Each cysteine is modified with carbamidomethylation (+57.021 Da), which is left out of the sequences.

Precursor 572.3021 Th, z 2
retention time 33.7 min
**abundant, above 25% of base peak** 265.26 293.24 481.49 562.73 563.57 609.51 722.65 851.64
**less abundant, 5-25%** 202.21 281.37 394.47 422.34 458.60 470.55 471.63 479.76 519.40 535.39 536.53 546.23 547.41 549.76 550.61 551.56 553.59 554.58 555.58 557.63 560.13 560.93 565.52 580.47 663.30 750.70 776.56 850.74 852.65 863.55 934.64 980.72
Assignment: YEELQSLAGK(+6)
Assignment confidence: very high
Runners-up: nothing close
Modifications: a heavy SILAC label on K10
Formula: C44[13C]6H80N12O18
Calculated monoisotopic mass: 1142.5915 Da
Mass error: -1.6 ppm
Share of listed intensity explained: 63%
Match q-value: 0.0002
Measured neutral mass: 1142.590 Da
Order not fixed by the main ion series: G9-K10
What each peak is:
  265.26 a2
  281.37 y3
  293.24 b2
  394.47 y4
  422.34 b3
  481.49 y5
  535.39 b4
  536.53 b4 M+1
  563.57 precursor-H2O++
  609.51 y6
  663.30 b5
  722.65 y7
  851.64 y8
  852.65 y8 M+1
  863.55 b7
  934.64 b8
  980.72 y9

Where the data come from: Taxonomy: Homo sapiens. Sample conditions: strain: HCT116; material: cells; treatment: anti-FLAG immunoprecipitation (iChIP of p16INK4A locus). Proteins were digested with trypsin. Measured on LTQ Orbitrap Velos (CID). Expect fragment mass errors of up to 0.5 m/z.